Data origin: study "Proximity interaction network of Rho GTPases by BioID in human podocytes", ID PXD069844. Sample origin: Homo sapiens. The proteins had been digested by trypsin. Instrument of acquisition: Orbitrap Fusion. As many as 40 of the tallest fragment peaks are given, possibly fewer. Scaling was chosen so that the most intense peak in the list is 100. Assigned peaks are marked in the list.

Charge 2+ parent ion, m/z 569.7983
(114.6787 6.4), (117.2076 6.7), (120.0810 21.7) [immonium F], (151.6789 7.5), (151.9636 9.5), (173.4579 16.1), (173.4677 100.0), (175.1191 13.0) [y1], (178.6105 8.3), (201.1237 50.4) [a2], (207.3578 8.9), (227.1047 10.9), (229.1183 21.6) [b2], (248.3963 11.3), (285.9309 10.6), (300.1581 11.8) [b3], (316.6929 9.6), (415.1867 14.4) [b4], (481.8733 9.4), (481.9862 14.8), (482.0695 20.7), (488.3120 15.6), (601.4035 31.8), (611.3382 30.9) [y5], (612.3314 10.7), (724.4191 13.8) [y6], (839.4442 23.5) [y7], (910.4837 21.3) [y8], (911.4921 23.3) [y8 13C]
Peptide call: DLADIAAFFR
Reliability: near certain
Chemical formula: C53H79N13O15; Error: +0.2 ppm; Intensity explained: 44%; Bond coverage: 5 of 9; Measured neutral mass: 1137.582 Da; Residues whose order the peaks leave open: D1-L2, A6-F9